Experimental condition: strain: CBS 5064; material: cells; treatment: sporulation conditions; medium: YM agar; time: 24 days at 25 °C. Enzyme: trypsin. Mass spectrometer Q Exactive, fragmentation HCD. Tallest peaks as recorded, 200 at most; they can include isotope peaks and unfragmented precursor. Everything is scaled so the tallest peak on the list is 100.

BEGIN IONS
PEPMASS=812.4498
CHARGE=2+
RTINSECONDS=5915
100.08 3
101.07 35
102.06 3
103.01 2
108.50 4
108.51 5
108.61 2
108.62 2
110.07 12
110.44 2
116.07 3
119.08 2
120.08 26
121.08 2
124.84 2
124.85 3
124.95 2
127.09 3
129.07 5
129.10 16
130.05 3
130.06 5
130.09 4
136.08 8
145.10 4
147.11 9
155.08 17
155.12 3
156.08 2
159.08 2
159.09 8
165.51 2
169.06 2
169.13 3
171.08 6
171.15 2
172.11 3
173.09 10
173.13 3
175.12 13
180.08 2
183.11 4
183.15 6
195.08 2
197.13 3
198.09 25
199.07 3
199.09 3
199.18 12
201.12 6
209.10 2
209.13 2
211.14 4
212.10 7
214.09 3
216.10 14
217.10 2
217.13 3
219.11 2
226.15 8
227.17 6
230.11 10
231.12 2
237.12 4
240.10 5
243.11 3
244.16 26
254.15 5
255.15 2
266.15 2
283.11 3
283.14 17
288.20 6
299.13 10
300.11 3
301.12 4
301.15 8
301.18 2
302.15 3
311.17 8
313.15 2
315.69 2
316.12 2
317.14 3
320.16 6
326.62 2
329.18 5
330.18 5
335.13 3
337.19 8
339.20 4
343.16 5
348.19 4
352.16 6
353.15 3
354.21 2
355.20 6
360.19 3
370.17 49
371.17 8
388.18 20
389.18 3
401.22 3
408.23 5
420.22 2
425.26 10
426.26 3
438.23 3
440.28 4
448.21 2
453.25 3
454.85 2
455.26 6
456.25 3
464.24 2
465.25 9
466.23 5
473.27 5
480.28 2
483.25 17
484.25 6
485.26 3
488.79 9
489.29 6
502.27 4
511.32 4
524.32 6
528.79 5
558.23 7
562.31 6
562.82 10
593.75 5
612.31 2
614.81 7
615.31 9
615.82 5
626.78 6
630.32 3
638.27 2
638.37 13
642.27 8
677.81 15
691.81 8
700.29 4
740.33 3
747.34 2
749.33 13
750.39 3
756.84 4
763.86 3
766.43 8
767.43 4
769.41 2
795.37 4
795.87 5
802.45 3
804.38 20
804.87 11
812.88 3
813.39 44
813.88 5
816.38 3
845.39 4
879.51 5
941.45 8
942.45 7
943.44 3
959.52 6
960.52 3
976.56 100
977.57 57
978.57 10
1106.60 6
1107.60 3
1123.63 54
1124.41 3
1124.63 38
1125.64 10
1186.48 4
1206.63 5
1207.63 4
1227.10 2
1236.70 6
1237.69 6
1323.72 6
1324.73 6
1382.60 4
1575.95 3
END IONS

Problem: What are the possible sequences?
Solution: ATQSIFPLQNVHIR
Estimated probability: 99%

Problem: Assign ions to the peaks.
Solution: {"101.07": "immonium Q", "110.07": "immonium H", "120.08": "immonium F", "121.08": "immonium F isotope", "145.10": "a2", "155.08": "b2-H2O", "156.08": "b2-H2O isotope", "173.09": "b2", "173.13": "int SI-CO", "175.12": "y1", "183.11": "int SI-H2O", "183.15": "int PL-CO", "198.09": "int QS-H2O", "199.09": "int QS-H2O isotope", "201.12": "int SI", "211.14": "int PL", "212.10": "int TQ-H2O", "216.10": "int QS", "217.10": "int QS isotope", "230.11": "int TQ", "231.12": "int TQ isotope", "283.14": "b3-H2O", "288.20": "y2", "299.13": "int TQS-H2O", "301.15": "b3", "311.17": "int QSI-H2O", "317.14": "int TQS", "329.18": "int QSI", "330.18": "int SIF-H2O", "339.20": "int PLQ", "348.19": "int SIF", "360.19": "a4", "370.17": "b4-H2O", "371.17": "b4-H2O isotope", "388.18": "b4", "389.18": "b4 isotope", "408.23": "y3-NH3", "425.26": "y3", "426.26": "y3 isotope", "453.25": "int PLQN", "455.26": "int LQNV", "483.25": "b5-H2O", "488.79": "y8++", "489.29": "y8++ isotope", "524.32": "y4", "562.31": "y9++", "630.32": "b6-H2O", "638.37": "y5", "766.43": "y6", "767.43": "y6 isotope", "879.51": "y7", "976.56": "y8", "977.57": "y8 isotope", "978.57": "y8 2nd isotope", "1106.60": "y9-NH3", "1107.60": "y9-NH3 isotope", "1123.63": "y9", "1124.63": "y9 isotope", "1125.64": "y9 2nd isotope"}

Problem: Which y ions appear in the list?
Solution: y1, y2, y3, y4, y5, y6, y7, y8 and y9.

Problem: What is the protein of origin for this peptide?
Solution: Small ribosomal subunit protein eS1 (RPS1, A0AAV5QIK4, Saccharomycopsis crataegensis), residues 200 to 213.

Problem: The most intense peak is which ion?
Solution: The m/z 976.56 peak is y8, meaning the last 8 residues (PLQNVHIR), charge 1+.

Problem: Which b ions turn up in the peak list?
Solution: b2, b3 and b4.